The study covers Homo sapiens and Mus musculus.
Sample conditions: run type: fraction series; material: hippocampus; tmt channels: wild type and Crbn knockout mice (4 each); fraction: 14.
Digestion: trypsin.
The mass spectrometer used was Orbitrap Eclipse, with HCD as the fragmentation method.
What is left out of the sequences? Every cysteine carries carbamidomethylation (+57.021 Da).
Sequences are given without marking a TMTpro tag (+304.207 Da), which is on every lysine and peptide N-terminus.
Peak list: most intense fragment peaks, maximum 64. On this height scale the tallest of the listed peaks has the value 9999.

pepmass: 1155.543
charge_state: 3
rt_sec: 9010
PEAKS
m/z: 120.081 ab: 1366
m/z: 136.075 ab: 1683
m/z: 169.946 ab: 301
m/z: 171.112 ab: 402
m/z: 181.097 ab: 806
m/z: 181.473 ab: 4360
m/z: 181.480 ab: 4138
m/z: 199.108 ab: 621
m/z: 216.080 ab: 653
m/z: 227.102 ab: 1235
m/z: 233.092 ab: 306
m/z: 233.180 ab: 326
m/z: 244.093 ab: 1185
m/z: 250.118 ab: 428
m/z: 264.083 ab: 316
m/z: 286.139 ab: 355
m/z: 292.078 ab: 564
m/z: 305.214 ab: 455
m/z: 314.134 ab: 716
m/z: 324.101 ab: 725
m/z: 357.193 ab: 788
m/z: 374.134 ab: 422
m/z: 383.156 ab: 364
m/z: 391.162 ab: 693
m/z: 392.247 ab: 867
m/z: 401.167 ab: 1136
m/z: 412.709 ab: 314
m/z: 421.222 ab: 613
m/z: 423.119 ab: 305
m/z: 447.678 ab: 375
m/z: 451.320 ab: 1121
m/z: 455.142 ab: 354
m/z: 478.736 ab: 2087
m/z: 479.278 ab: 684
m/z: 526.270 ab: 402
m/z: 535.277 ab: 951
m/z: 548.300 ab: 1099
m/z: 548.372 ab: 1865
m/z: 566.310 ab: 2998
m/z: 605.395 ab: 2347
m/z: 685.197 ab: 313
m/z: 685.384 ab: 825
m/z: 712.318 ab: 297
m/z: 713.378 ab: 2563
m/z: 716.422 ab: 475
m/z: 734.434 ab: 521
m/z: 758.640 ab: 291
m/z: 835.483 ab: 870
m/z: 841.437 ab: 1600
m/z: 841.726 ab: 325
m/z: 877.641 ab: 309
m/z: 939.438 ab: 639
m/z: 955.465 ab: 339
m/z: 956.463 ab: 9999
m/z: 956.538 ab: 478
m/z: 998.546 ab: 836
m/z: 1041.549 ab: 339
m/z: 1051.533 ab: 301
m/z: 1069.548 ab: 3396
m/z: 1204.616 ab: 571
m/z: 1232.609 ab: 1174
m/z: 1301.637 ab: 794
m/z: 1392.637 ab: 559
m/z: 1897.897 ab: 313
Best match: SSSFQDLYCMMVPESPTSDYTEGPK, probability 0.99
Share of listed intensity explained: 71%
Species: Mus musculus
Order not shown by the fragments: M10-D19
Peak labels: y1 at 451.320, y2 at 548.372, y3 at 605.395, y4 at 734.434, y5 at 835.483, y6 at 998.546, b1 at 392.247, b2 at 479.278, b3 at 566.310, b4 at 713.378, b5 at 841.437, b6 at 956.463, b7 at 1069.548, b8 at 1232.609, b9 at 1392.637, y4-H2O at 716.422, b3-H2O at 548.300, b6-NH3 at 939.438, b7-H2O at 1051.533, a4 at 685.384, a7 at 1041.549, a8 at 1204.616, internal-PT-CO at 171.112, internal-PT-H2O at 181.097, internal-PT at 199.108, internal-PE at 227.102, internal-QD at 244.093, internal-CM-CO at 264.083, internal-SPT at 286.139, internal-CM at 292.078, internal-PES at 314.134, internal-YC at 324.101, internal-FQD at 391.162, internal-PTSD at 401.167, internal-CMM at 423.119, internal-YCM at 455.142, immonium F at 120.081, immonium Y at 136.075, intact tag at 305.214